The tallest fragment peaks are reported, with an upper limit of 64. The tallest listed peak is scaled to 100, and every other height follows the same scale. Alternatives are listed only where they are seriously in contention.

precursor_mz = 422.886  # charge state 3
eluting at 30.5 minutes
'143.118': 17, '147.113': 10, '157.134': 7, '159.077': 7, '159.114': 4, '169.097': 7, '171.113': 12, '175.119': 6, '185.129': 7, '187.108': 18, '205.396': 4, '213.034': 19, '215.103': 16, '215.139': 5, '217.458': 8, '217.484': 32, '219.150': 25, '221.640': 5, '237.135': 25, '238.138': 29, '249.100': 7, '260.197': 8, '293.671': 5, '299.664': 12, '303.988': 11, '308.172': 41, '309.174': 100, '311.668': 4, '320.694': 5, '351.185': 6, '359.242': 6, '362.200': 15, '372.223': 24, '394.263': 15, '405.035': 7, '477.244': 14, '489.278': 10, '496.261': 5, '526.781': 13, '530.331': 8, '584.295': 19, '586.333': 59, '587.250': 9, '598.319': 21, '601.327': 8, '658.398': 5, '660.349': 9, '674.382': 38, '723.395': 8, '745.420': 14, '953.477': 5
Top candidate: VDVTEHPGLSGR (secure, 99%)
Mods: none | Theoretical neutral mass: 1265.6364 Da | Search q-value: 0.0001 | Species: Danio rerio | Precursor neutral mass: 1265.636 Da
Annotated peaks: 175.119 y(1); 187.108 a(2); 215.103 b(2); 293.671 y(6)^2; 362.200 y(7)^2; 477.244 y(9)^2; 489.278 y(5); 526.781 y(10)^2; 584.295 y(11)^2; 586.333 y(6); 723.395 y(7); 953.477 y(9)

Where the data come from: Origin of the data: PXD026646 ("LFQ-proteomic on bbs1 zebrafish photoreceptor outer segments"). The sample analysed here came from Danio rerio. The sample: material: photoreceptor outer segments (retina); genotype: bbs1 knockout; time: adult, 5 months; extract: sucrose gradient enriched outer segments. Protease used: trypsin. Instrument: Q Exactive HF, HCD.